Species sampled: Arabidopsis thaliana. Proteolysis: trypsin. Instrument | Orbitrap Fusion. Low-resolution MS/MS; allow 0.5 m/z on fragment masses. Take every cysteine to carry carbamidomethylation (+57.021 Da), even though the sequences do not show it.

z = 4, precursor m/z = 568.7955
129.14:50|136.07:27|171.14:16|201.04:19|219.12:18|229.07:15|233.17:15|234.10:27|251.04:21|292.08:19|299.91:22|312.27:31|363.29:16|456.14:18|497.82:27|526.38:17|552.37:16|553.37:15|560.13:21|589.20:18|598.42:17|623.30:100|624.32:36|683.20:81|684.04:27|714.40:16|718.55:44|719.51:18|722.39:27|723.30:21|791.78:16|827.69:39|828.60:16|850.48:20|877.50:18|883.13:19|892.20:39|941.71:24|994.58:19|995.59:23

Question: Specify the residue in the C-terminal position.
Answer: The residue is lysine (K).

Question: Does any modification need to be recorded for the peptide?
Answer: Yes, the following: oxidation on M3.

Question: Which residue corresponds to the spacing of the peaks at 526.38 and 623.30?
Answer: gap=96.92; residue=proline (P); residue mass=97.05

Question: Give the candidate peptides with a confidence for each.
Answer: GSM(ox)VVEAFAGKDTLKVPYESK (prob. 99%)

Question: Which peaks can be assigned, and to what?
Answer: 129.14 is y(1)-H2O, 136.07 is imm(Y), 234.10 is y(2), 292.08 is b(3), 312.27 is y(5)^2, 363.29 is y(3), 526.38 is y(4), 623.30 is y(5), 624.32 is y(5) isotope, 683.20 is y(12)^2, 718.55 is y(13)^2, 722.39 is y(6), 791.78 is y(14)^2, 827.69 is y(15)^2, 850.48 is y(7), 883.13 is y(16)-H2O^2, 892.20 is y(16)^2, 941.71 is y(17)^2

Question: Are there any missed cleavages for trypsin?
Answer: Yes, 2; the enzyme did not cut after K11 and K15.